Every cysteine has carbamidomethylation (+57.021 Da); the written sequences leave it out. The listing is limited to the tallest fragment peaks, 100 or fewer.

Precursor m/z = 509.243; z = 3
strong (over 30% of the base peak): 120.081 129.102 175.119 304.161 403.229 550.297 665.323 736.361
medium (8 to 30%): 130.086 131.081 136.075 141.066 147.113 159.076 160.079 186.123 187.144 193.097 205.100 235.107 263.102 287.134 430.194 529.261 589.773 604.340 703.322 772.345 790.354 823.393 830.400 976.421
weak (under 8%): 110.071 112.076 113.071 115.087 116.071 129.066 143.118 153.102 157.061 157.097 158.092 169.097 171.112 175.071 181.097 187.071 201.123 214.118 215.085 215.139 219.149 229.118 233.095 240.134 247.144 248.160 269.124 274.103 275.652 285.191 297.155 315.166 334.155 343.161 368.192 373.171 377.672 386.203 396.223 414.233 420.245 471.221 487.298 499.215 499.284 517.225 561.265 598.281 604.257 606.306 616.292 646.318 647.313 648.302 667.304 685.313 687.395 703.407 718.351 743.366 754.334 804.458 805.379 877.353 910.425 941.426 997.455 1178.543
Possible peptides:
- VGKEDSSSADFVER [0.99]
Molecular formula: C63H100N18O26
Calculated mass: 1524.7056 Da
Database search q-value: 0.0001
From protein: Sorting nexin-1 (SNX1, A0A671VPE9)
Protein positions: 513-526
Order taken from the database: V1-G2
Identified fragments:
| m/z | ion |
|---|---|
| 175.119 | y1 |
| 304.161 | y2 |
| 403.229 | y3 |
| 550.297 | y4 |
| 275.652 | y4²⁺ |
| 665.323 | y5 |
| 736.361 | y6 |
| 823.393 | y7 |
| 910.425 | y8 |
| 997.455 | y9 |
| 685.313 | y12²⁺ |
| 157.097 | b2 |
| 285.191 | b3 |
| 414.233 | b4 |
| 529.261 | b5 |
| 616.292 | b6 |
| 703.322 | b7 |
| 790.354 | b8 |
| 976.421 | b10 |
| 158.092 | y1-NH3 |
| 287.134 | y2-NH3 |
| 386.203 | y3-NH3 |
| 647.313 | y5-H2O |
| 648.302 | y5-NH3 |
| 718.351 | y6-H2O |
| 805.379 | y7-H2O |
| 396.223 | b4-H2O |
| 598.281 | b6-H2O |
| 343.161 | b7-H2O²⁺ |
| 772.345 | b8-H2O |
| 667.304 | b13-H2O²⁺ |
| 129.102 | a2 |
| 131.081 | int(SA-CO) |
| 141.066 | int(SA-H2O) |
| 157.061 | int(SS-H2O) |
| 159.076 | int(SA) |
| 175.071 | int(SS) |
| 186.123 | int(GK) |
| 187.071 | int(AD) |
| 201.123 | int(VE-CO) |
| 219.149 | int(FV-CO) |
| 229.118 | int(VE) |
| 235.107 | int(DF-CO) |
| 247.144 | int(FV) |
| 263.102 | int(DF) |
| 274.103 | int(SAD) |
| 297.155 | int(GKE-H2O) |
| 315.166 | int(GKE) |
| 373.171 | int(KED) |
| 430.194 | int(GKED) |
| 120.081 | F immonium |

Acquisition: The sample comes from Sparus aurata. Digest: trypsin. These spectra were measured on Q Exactive.